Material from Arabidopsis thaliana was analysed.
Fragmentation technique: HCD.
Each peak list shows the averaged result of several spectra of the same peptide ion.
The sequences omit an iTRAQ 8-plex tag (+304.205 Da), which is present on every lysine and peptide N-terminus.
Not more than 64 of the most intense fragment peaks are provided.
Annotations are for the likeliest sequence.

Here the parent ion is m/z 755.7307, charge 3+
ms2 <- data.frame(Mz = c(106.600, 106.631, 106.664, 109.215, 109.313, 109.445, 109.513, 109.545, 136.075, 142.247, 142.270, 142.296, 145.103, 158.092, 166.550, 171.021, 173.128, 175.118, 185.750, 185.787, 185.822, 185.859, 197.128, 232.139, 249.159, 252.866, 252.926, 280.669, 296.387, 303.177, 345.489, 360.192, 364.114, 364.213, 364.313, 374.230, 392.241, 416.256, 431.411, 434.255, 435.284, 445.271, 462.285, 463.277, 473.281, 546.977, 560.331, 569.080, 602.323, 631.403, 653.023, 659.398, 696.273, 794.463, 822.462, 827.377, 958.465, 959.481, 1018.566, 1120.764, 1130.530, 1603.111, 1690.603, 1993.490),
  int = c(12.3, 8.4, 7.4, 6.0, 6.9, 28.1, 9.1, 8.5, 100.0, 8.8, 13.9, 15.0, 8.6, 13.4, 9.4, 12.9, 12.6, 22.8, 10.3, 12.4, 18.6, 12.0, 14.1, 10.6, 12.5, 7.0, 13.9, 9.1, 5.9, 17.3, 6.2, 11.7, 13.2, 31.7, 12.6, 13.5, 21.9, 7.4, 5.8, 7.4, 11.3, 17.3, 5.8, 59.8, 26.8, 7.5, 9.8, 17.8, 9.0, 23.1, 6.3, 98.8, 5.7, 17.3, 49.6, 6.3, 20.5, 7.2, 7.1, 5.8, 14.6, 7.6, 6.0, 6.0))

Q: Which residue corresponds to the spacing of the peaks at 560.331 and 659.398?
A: Taking the difference yields 99.067, in agreement with valine (V), residue mass 99.068.

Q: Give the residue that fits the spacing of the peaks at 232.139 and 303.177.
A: The gap equals 71.038 and corresponds to alanine (A), which has a residue mass of 71.037.

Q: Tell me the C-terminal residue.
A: Arginine (R)

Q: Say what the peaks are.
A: [(175.118, "y1"), (232.139, "y2"), (303.177, "y3"), (416.256, "y4"), (473.281, "y5"), (602.323, "y6"), (958.465, "y10"), (392.241, "b1"), (463.277, "b2"), (560.331, "b3"), (659.398, "b4"), (822.462, "b5"), (158.092, "y1-NH3"), (445.271, "b2-H2O"), (435.284, "a2"), (631.403, "a4"), (794.463, "a5"), (197.128, "int PV"), (360.192, "int PVY"), (136.075, "Y immonium"), (959.481, "y10 13C")]

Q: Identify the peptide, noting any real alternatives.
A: SAPVYITVGDGGNQEGLAGR
How sure: almost certain, 99%
Next best: none close

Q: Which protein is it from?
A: Bifunctional purple acid phosphatase 26 (PAP26, Q949Y3), residues 378 to 397.